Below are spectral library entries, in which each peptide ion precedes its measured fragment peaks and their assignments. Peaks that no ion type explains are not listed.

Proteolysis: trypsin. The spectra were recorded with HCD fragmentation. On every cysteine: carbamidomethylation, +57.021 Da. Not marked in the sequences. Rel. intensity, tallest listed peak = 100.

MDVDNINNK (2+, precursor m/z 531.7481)
129.102 100 y1-H2O
130.086 15 y1-NH3
147.113 32 y1
219.080 28 a2
230.076 15 internal DN
247.074 46 b2
375.199 16 y3
471.259 13 y4-NH3
602.331 27 y5
717.349 33 y6
816.413 23 y7
931.451 31 y8
P(correct): 99%

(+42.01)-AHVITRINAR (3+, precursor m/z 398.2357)
158.092 5 y1-NH3
175.119 22 y1
209.139 15 internal HV-CO
233.105 5 b2-H2O
237.135 8 internal HV
251.113 31 b2
350.182 7 b3
360.200 6 y3
360.553 51 y9^3
365.721 7 y6^2
392.231 10 parent-H2O^3
422.262 72 y7^2
462.793 6 y8-H2O^2
471.795 100 y8^2
473.285 12 y4
540.326 15 y9^2
713.405 23 y6-NH3
826.496 9 y7-NH3
P(correct): 99%

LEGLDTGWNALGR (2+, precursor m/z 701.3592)
215.138 92 a2
232.142 28 y2
243.134 54 b2
300.155 47 b3
530.308 25 y5
716.380 23 y6
773.408 60 y7
874.461 88 y8
989.480 86 y9
1159.592 100 y11
P(correct): 99%

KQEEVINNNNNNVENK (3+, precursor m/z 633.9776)
228.134 14 internal IN
229.093 28 internal NN
257.160 20 b2
261.155 47 y2
372.188 33 y3-H2O
390.197 33 y3
478.251 13 b8^2
489.271 17 y4
515.245 28 b4
586.319 15 a5
596.302 15 b5-H2O
614.312 100 b5
717.358 31 y6
727.398 34 b6
945.423 17 y8
P(correct): 99%